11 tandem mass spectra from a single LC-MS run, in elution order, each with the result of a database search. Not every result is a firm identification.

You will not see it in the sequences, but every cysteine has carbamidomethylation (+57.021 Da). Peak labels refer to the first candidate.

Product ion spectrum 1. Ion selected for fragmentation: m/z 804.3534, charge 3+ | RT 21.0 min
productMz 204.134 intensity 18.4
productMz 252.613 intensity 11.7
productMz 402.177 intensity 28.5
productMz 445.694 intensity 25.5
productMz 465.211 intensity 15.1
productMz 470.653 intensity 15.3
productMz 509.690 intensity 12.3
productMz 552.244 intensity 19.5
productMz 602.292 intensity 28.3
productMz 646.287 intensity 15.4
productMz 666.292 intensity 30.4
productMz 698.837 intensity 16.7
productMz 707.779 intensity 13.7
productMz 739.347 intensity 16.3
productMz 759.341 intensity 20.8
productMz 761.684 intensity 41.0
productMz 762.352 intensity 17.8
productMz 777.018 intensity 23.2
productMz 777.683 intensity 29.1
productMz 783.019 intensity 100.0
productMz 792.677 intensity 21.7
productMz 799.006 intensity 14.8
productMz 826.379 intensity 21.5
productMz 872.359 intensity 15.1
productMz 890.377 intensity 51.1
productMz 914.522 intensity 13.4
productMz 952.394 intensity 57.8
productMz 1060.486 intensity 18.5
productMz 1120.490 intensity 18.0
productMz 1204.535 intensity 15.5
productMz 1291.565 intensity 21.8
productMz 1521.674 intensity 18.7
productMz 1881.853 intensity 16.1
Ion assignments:
parent-CH4SO+++ 783.019
b8+ 952.394
y9+ 890.377
y7+ 666.292
y8++ 402.177
y7-CH4SO+ 602.292
y9++ 445.694
y14+ 1291.565
y9-CH4SO+ 826.379
y6+ 552.244
b15+ 1521.674
y11+ 1060.486
y2+ 204.134
b10+ 1120.490
y8-CH4SO+ 739.347
y13+ 1204.535
y14++ 646.287
y9-H2O+ 872.359
y5+ 465.211
Leading candidate: YNREM(ox)QGGPASGSGLSHNSGGM(ox)GK, fairly high, 90%

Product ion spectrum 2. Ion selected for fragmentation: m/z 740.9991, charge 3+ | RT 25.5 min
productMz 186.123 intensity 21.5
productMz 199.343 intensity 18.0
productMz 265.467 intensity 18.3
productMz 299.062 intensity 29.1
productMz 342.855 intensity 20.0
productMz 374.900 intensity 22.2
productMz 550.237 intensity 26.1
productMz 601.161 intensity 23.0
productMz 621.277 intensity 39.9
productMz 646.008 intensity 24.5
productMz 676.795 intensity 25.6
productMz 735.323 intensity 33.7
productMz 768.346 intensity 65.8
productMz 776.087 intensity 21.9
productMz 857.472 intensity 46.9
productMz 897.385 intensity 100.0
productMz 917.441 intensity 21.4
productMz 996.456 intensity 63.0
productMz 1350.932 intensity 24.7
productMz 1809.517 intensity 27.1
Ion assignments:
y8+ 897.385
y7+ 768.346
y9+ 996.456
y6+ 621.277
parent-NH3+++ 735.323
y5+ 550.237
int(GK) 186.123
Leading candidate: TSYDKDTDGKNVEFAGCSAR, fairly high, 90%

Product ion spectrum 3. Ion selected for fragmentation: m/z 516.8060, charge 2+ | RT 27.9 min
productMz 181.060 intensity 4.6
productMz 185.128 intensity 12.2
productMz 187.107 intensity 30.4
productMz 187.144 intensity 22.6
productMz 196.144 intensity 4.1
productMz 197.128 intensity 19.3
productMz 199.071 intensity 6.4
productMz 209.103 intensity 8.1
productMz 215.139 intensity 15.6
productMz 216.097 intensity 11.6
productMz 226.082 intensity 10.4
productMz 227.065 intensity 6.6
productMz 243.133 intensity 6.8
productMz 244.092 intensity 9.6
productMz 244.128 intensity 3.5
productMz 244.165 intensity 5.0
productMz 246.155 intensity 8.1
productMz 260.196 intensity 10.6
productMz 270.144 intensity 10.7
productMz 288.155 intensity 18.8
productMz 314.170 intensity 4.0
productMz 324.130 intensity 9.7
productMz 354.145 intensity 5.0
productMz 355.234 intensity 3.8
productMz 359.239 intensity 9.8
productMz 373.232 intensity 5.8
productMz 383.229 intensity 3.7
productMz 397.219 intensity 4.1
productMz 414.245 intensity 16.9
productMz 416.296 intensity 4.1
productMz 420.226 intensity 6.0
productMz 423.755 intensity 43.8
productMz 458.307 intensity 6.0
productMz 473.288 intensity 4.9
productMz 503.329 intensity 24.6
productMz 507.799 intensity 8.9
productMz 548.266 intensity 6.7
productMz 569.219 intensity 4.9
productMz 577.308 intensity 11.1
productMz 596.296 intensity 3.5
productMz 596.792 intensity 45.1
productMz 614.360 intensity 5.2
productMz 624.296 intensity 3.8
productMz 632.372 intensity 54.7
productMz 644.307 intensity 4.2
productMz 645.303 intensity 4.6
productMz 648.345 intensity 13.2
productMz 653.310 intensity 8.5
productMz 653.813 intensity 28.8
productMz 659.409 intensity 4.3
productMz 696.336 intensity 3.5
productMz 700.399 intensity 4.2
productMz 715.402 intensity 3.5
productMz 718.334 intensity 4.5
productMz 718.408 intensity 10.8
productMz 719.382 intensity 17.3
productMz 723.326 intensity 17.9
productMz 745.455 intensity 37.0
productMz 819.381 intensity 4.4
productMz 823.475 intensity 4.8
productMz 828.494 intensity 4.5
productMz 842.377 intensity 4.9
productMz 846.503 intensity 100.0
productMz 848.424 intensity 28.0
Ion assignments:
y7+ 846.503
y5+ 632.372
y7++ 423.755
y6+ 745.455
b2+ 187.107
y4+ 503.329
int(TL-CO) 187.144
int(TL-H2O) 197.128
b3+ 288.155
int(TL) 215.139
b3-H2O+ 270.144
parent-H2O++ 507.799
int(LE) 243.133
y6++ 373.232
y5-H2O+ 614.360
y8++ 473.288
y7-H2O+ 828.494
y3+ 416.296
b4-H2O+ 383.229
Leading candidate: SVTLESLRK, high, 99%
Probably mixed in: AIEAAYPAAR [z=2] - b2+ 185.128, y2+ 246.155, b3+ 314.170, y4+ 414.245, y5+ 577.308, y6+ 648.345, y7+ 719.382, y8+ 848.424

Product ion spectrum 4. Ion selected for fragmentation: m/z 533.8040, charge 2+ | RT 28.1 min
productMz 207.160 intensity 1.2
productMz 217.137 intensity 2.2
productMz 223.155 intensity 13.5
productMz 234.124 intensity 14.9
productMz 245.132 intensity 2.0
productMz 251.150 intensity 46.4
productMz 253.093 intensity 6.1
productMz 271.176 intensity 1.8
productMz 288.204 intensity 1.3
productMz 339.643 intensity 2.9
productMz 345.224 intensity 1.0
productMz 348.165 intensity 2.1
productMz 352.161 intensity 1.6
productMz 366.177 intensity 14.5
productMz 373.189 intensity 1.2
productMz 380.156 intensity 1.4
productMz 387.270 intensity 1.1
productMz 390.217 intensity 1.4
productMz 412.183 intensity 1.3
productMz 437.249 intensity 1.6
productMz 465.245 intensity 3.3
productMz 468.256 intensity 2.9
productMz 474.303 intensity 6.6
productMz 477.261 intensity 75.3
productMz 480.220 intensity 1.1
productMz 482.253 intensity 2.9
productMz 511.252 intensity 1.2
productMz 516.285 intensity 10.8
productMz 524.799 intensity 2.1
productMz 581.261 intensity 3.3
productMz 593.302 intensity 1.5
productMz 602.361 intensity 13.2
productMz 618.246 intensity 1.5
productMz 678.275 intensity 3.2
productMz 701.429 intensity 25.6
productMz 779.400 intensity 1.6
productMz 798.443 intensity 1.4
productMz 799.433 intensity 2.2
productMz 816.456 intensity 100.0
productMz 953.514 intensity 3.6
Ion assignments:
y7+ 816.456
y8++ 477.261
b2+ 251.150
y6+ 701.429
b3+ 366.177
a2+ 223.155
y5+ 602.361
y4+ 474.303
int(HD) 253.093
y8+ 953.514
b4+ 465.245
y8-H2O++ 468.256
y7-NH3+ 799.433
b3-H2O+ 348.165
parent-H2O++ 524.799
y2-NH3+ 271.176
a4+ 437.249
b7+ 779.400
int(HDV) 352.161
b5+ 593.302
y7-H2O+ 798.443
y2+ 288.204
y3+ 387.270
int(HDVQ) 480.220
Leading candidate: LHDVQSVLR, high, 99%

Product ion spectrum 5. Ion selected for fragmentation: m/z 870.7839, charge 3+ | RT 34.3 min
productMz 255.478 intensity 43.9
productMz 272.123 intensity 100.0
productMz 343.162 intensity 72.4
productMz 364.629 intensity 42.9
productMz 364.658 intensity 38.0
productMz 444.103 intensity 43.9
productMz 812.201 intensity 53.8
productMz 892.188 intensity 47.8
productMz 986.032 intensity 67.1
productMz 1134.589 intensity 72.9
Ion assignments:
b3+ 272.123
y23++ 1134.589
b4+ 343.162
Leading candidate: AAEAPSNPTSGQITVSTATVAHTAISK, low, 60%

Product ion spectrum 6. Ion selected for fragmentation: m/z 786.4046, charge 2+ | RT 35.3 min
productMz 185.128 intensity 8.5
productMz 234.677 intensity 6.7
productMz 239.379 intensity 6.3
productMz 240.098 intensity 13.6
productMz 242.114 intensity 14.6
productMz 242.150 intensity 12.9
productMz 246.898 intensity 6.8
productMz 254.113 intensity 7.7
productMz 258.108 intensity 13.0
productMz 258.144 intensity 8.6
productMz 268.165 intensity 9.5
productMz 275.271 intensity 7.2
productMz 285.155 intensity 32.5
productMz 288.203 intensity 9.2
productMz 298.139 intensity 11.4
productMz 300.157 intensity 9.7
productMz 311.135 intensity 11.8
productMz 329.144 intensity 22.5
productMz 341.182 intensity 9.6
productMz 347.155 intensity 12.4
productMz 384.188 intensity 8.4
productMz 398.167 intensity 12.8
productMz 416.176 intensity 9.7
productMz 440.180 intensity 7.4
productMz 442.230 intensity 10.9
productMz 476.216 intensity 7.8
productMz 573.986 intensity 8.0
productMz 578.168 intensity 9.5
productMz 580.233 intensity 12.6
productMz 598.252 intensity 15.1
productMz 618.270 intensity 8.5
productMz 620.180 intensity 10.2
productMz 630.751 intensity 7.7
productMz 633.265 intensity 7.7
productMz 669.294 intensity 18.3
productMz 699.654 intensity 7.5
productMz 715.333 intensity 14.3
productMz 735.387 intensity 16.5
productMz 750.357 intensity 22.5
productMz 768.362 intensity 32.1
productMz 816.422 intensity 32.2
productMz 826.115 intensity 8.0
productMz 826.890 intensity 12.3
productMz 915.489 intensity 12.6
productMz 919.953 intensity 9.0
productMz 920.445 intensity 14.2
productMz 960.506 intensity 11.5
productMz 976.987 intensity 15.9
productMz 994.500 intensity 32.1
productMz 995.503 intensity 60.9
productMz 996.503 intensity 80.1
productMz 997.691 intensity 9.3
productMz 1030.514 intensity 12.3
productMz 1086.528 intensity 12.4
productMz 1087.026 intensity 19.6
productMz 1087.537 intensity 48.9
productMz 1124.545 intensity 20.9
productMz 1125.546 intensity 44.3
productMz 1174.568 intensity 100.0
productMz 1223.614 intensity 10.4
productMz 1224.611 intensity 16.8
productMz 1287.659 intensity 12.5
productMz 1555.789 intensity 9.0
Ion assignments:
y11+ 1174.568
y10+ 1087.537
b3+ 285.155
y7+ 816.422
y8+ 915.489
y12+ 1287.659
y9+ 1030.514
int(QDVV) 442.230
int(LSG) 258.144
Leading candidate: VANLSGDVAQDVVER, fairly high, 90%

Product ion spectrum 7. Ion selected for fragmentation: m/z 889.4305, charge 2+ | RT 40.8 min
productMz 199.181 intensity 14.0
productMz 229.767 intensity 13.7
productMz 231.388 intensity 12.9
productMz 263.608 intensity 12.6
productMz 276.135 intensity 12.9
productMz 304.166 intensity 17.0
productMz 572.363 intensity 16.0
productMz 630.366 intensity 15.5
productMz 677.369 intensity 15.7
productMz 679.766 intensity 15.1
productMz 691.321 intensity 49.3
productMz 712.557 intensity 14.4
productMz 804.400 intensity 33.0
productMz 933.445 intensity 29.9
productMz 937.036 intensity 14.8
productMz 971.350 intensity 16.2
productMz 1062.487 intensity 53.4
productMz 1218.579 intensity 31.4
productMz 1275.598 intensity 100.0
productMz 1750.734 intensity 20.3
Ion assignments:
y12+ 1275.598
y9+ 1062.487
y6+ 691.321
y7+ 804.400
y11+ 1218.579
y8+ 933.445
b3+ 304.166
int(GFA) 276.135
Leading candidate: VGFAQGGVEELGEMAQR, fairly high, 90%

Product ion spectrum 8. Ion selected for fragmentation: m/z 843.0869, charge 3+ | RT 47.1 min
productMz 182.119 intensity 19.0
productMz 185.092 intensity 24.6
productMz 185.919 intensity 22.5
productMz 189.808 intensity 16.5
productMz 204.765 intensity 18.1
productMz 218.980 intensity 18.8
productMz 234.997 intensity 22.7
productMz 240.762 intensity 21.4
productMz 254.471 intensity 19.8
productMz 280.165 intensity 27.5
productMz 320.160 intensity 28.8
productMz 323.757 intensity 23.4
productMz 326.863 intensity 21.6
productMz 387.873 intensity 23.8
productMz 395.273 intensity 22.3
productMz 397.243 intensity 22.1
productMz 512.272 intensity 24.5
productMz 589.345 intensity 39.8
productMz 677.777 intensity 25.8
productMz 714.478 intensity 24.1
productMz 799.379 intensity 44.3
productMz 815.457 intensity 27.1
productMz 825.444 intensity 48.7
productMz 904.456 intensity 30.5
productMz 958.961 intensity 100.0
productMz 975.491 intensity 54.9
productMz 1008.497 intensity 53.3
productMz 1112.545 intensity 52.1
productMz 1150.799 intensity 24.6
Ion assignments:
y18++ 958.961
y9+ 975.491
y19++ 1008.497
y10+ 1112.545
y15++ 799.379
y5+ 589.345
y8+ 904.456
int(VGY) 320.160
int(PS) 185.092
b5+ 512.272
int(PSLV) 397.243
Leading candidate: VDPSLVGYVAAEDVHAAEDVPAFR, fairly high, 90%

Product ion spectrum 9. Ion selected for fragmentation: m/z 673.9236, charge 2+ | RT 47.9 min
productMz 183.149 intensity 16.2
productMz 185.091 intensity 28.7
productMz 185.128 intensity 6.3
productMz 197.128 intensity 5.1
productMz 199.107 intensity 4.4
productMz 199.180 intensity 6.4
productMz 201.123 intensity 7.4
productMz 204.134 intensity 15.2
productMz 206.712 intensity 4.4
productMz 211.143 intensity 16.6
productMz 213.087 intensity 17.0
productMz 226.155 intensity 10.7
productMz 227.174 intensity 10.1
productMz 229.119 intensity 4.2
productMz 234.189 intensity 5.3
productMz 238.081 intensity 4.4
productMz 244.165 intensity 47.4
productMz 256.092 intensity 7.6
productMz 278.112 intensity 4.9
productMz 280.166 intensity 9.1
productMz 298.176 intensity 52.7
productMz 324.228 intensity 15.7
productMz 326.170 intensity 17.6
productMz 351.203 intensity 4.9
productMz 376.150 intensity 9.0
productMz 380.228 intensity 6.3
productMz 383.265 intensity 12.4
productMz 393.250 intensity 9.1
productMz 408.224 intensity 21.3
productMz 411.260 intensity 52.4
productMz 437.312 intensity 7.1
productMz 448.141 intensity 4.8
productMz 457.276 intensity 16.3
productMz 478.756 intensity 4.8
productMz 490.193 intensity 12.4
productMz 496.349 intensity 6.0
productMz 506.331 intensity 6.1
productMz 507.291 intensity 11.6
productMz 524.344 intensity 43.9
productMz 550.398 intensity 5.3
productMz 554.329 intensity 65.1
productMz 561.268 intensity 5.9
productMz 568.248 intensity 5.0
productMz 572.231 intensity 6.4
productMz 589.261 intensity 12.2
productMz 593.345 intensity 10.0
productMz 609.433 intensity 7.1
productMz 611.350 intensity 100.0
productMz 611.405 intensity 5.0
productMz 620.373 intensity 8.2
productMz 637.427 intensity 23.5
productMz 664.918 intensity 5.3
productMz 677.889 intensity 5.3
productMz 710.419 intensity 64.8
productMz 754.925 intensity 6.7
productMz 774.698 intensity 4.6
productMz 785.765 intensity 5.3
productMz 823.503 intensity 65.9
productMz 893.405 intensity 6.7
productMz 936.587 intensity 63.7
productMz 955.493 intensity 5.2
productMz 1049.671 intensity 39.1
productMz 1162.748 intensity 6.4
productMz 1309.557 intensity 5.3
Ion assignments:
y7+ 611.350
y9+ 823.503
y6+ 554.329
y8+ 710.419
y10+ 936.587
b3+ 298.176
b4+ 411.260
b5+ 524.344
y11+ 1049.671
b2+ 185.091
b6+ 637.427
int(PPGVG) 408.224
int(PI) 211.143
y5+ 457.276
int(PI-CO) 183.149
int(PIL) 324.228
y2+ 204.134
a4+ 383.265
int(IL) 227.174
b3-H2O+ 280.166
b4-H2O+ 393.250
int(PILL) 437.312
a6+ 609.433
y12+ 1162.748
int(IL-CO) 199.180
b5-H2O+ 506.331
a5+ 496.349
parent-H2O++ 664.918
int(PILLL) 550.398
int(VGPP) 351.203
Leading candidate: SPILLLVGPPGVGK, high, 99%

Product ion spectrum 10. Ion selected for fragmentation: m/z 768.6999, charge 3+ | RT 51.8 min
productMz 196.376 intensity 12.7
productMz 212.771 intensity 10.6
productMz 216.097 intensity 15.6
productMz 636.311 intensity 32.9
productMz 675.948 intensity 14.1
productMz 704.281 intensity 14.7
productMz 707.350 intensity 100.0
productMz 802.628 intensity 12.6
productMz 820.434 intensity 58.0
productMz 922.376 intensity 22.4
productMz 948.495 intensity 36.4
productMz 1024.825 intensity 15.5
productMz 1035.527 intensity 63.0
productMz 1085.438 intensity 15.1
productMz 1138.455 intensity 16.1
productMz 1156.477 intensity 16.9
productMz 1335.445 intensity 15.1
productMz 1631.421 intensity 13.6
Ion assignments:
y6+ 707.350
y9+ 1035.527
y7+ 820.434
y8+ 948.495
y5+ 636.311
b9+ 922.376
b11+ 1156.477
b11-H2O+ 1138.455
int(SQ) 216.097
b10+ 1085.438
b7-H2O+ 704.281
Leading candidate: ASYGVEDAEYAISQLAQTTMR, fairly high, 90%

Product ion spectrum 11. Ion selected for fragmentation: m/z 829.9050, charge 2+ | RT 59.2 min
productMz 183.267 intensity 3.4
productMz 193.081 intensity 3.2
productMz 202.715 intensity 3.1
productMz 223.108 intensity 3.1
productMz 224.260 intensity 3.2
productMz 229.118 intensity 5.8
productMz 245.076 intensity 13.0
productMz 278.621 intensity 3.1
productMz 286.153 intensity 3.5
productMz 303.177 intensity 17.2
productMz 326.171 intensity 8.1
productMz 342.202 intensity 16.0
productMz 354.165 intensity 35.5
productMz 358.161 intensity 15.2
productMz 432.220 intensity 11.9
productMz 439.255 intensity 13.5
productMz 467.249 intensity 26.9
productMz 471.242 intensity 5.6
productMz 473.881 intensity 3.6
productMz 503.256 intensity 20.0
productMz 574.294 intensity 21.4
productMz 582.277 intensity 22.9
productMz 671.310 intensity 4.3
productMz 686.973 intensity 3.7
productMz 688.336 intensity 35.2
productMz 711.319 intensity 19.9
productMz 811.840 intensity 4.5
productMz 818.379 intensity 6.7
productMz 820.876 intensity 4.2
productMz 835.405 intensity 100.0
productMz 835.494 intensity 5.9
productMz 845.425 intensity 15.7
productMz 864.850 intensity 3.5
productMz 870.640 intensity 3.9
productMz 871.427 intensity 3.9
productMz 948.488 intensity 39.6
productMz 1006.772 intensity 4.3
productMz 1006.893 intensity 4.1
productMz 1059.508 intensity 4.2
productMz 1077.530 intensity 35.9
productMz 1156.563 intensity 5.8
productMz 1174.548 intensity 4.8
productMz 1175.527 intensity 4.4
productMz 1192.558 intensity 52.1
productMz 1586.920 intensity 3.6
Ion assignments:
y7+ 835.405
y10+ 1192.558
y8+ 948.488
y9+ 1077.530
b3+ 354.165
y6+ 688.336
b4+ 467.249
b5+ 582.277
y5+ 574.294
y4+ 503.256
b6+ 711.319
y2+ 303.177
int(LLD) 342.202
int(LDE) 358.161
a4+ 439.255
int(DE) 245.076
y3+ 432.220
a3+ 326.171
y7-NH3+ 818.379
int(LD) 229.118
int(ELLD) 471.242
y10-H2O+ 1174.548
y10-NH3+ 1175.527
y6-NH3+ 671.310
y2-NH3+ 286.153
Leading candidate: (pyro)-QELLDEIFNAAEQR, high, 99%

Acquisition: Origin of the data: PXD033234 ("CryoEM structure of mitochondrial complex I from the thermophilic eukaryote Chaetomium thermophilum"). The sample was prepared from Thermochaetoides thermophila. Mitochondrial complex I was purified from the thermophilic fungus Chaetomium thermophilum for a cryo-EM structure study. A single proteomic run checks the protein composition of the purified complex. Purified complex I reduced with TCEP, alkylated with IAA, digested on S-Trap, C18 desalted; nanoLC on 50 cm C18 column, 45 min gradient, Orbitrap Fusion Lumos data-dependent HCD. Recorded for this sample: material: purified mitochondrial complex I. Proteolytic enzyme: trypsin. Instrument used: Orbitrap Fusion Lumos. Fragmentation used: HCD.